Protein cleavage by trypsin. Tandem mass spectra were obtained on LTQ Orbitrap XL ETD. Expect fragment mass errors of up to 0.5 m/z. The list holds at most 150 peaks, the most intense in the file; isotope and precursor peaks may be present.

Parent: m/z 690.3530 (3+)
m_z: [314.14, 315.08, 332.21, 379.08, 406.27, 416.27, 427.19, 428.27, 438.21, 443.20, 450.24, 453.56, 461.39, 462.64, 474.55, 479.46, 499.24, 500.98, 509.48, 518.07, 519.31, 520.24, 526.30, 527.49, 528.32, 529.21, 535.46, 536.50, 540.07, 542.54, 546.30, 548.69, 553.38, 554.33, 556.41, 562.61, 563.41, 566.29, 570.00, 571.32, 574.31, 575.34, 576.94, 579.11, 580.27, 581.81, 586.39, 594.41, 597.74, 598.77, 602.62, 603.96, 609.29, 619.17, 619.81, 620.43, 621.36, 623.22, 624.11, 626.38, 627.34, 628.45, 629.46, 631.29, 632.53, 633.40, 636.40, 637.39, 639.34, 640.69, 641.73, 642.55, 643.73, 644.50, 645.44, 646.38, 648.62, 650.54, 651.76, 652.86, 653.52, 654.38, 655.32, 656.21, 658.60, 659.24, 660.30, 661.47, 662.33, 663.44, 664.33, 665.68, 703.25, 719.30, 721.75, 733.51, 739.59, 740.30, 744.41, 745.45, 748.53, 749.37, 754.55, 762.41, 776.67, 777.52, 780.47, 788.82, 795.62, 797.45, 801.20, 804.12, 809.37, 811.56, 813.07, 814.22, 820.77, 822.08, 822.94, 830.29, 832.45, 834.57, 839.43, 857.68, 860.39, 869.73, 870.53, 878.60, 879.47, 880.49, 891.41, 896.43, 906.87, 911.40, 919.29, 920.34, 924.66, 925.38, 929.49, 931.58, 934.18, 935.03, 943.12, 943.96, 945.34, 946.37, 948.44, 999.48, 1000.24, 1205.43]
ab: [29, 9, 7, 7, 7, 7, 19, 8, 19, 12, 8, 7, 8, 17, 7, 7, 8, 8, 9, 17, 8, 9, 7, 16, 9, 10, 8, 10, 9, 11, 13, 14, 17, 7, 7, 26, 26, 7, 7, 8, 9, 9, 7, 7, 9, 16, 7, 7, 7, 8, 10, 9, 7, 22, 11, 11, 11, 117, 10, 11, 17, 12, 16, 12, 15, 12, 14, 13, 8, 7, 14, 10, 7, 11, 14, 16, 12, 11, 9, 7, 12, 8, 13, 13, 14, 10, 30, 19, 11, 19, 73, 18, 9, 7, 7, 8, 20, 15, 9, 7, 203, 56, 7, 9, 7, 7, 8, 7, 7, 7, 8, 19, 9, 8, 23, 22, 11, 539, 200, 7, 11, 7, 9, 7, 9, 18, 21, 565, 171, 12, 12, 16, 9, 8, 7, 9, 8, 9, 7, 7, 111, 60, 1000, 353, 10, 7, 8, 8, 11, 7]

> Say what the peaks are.
y9++ (562.61) | y10++ +I (619.17) | y12++ +EE (748.53) | y13++ +F (822.08) | y14++ +L (878.60) | y15++ +E (943.12) | b3 +ALE (314.14) | y5-H2O (664.33) | y13-H2O++ (813.07) | y15-H2O++ (934.18) | y15-H2O+++ (623.22)

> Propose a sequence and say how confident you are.
ALELFEEIAENKEDYKK (confidence 0.99)